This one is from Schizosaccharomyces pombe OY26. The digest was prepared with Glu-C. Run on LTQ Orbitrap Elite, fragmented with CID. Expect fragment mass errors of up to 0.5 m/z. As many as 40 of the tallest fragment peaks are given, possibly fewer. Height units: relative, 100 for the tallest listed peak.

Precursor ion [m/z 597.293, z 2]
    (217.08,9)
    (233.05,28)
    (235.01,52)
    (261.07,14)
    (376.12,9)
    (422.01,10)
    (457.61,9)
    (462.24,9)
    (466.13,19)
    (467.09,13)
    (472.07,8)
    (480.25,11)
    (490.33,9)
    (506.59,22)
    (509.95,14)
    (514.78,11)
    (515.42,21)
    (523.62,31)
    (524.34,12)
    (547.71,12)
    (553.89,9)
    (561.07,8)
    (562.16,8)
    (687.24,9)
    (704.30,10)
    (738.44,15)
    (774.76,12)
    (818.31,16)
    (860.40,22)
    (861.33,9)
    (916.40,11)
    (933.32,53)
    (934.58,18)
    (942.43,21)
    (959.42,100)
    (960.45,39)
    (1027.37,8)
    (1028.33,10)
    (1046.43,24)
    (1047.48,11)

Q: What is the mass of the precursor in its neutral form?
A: Subtract 1.00728 from the m/z and multiply the result by 2: 1192.571 Da.

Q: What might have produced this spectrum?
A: FLDNQNKVSE
ID confidence: near certain

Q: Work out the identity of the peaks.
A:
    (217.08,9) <y2-H2O>
    (233.05,28) <a2>
    (235.01,52) <y2>
    (261.07,14) <b2>
    (376.12,9) <b3>
    (422.01,10) <?>
    (457.61,9) <?>
    (462.24,9) <y4>
    (466.13,19) <?>
    (467.09,13) <?>
    (472.07,8) <b4-H2O>
    (480.25,11) <b8²⁺>
    (490.33,9) <?>
    (506.59,22) <?>
    (509.95,14) <?>
    (514.78,11) <?>
    (515.42,21) <?>
    (523.62,31) <y9²⁺ or b9²⁺>
    (524.34,12) <?>
    (547.71,12) <?>
    (553.89,9) <?>
    (561.07,8) <?>
    (562.16,8) <?>
    (687.24,9) <y6-NH3>
    (704.30,10) <y6>
    (738.44,15) <?>
    (774.76,12) <?>
    (818.31,16) <y7>
    (860.40,22) <b7>
    (861.33,9) <b7 13C>
    (916.40,11) <?>
    (933.32,53) <y8>
    (934.58,18) <?>
    (942.43,21) <b8-NH3>
    (959.42,100) <b8>
    (960.45,39) <b8 13C>
    (1027.37,8) <?>
    (1028.33,10) <?>
    (1046.43,24) <y9 or b9>
    (1047.48,11) <?>

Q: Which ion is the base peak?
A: m/z 959.42 corresponds to b8, i.e. the first 8 residues (FLDNQNKV), charge 1+.